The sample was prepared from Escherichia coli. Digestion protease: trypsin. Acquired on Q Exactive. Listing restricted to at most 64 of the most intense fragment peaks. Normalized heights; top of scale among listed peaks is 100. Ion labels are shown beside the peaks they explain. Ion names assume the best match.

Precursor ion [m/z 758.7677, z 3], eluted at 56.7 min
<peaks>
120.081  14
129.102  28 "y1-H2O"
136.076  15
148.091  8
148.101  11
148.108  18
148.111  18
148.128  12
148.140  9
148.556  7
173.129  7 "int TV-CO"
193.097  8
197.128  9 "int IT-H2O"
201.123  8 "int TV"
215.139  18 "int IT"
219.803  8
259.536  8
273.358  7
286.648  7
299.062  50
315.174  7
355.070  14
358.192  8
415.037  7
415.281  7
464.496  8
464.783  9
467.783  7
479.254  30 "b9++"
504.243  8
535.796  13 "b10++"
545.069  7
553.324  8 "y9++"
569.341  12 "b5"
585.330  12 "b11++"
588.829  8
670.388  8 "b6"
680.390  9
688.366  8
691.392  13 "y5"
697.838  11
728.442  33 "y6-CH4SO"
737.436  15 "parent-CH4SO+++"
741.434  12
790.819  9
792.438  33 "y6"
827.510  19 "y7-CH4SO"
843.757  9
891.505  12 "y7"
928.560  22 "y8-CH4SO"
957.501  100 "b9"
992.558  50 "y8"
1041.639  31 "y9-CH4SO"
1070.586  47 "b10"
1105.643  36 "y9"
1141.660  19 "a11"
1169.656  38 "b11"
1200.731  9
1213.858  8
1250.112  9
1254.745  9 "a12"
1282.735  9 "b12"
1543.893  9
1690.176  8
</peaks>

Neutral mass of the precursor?
2273.281 Da, from (m/z − 1.00728) × 3.

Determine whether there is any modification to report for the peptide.
The answer is yes: oxidation on M17.

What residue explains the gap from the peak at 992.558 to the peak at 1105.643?
The interval measures 113.085 and matches leucine or isoleucine (L/I), residue mass 113.084.

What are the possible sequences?
LREGITATDLVLTVTQM[Oxidation]LRK
Match confidence: very strong, 99%

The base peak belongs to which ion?
The ion b9 gives the peak at m/z 957.501; it corresponds to the first 9 residues (LREGITATD), charge 1+.